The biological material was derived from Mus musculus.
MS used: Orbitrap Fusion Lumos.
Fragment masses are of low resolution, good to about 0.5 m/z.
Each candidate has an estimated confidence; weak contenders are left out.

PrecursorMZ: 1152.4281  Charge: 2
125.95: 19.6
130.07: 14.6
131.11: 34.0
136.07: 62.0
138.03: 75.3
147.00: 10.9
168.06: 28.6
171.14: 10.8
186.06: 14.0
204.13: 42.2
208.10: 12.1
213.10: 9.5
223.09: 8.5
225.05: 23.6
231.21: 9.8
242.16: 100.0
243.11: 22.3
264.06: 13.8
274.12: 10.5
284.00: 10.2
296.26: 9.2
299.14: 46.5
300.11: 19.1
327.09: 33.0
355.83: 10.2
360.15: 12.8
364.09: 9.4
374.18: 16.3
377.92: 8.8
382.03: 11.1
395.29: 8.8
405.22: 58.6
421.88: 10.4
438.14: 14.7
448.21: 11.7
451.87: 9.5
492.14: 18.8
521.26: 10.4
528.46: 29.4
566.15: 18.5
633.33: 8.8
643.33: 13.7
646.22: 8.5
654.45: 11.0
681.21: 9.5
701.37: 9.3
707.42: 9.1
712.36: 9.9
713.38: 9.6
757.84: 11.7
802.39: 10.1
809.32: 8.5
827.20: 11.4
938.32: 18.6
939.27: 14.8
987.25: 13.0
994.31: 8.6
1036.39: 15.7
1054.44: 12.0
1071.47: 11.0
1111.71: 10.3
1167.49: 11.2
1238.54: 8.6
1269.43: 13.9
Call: LQYYYSTSEDEDS[+79.9663]DHEDK
Probability correct: 98%
Mods: phosphorylation on S13; Formula: C94H131N22O44P; Precursor mass error: -0.5 ppm; Share of listed intensity explained: 33%; Bond coverage: 6 of 17; From protein: Phosducin-like protein (Pdcl, Q9DBX2); Location: 13-30; Order taken from the database: L1-Q2, Y4-D10, E11-S13, H15-D17
Identified fragments:
147.00: y1
528.46: y4
643.33: y5
1054.44: y8
242.16: b2
405.22: b3
130.07: y1-NH3
374.18: y3-NH3
712.36: y6-H3PO4
827.20: y7-H3PO4
1036.39: y8-H2O
1071.47: y9-H3PO4
225.05: b2-NH3
136.07: immonium Y